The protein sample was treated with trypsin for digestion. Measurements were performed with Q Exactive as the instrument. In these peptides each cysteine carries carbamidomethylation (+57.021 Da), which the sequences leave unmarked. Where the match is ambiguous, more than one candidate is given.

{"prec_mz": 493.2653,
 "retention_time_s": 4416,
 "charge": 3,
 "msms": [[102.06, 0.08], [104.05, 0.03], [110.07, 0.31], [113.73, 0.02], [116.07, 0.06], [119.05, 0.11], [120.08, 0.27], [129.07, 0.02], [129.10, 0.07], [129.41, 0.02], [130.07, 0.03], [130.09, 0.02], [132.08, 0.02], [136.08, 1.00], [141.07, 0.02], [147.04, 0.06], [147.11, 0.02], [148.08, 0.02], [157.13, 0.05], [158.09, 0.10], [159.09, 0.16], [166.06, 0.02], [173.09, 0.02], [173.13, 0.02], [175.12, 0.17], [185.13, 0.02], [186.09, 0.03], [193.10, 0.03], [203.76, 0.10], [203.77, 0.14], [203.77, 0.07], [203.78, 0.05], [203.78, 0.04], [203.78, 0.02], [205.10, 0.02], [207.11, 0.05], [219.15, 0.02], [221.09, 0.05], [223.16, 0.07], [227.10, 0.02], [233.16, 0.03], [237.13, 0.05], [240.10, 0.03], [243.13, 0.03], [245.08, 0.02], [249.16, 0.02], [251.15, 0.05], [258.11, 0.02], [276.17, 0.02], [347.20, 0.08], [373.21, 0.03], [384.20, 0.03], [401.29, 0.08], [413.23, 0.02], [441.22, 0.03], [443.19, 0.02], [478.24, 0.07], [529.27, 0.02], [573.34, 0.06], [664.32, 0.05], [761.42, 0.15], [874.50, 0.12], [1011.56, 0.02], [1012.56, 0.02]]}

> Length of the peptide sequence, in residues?
The peptide is 13 residues long.

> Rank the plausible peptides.
* YGFVHISTGDILR: 0.99

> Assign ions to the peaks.
110.07 Imm-H, 120.08 Imm-F, 136.08 Imm-Y, 158.09 y1-NH3, 175.12 y1, 193.10 a2, 205.10 int(GF), 221.09 b2, 223.16 int(HI-CO), 237.13 int(VH), 251.15 int(HI), 384.20 int(FVH), 401.29 y3, 441.22 int(GFVH), 573.34 y5, 761.42 y7, 874.50 y8, 1011.56 y9, 1012.56 y9 M+1

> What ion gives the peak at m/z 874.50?
Peak at m/z 874.50, assigned y8: the last 8 residues (ISTGDILR), charge 1+.

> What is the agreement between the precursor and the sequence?
The error is +1.1 ppm, given a calculated m/z of 493.2648.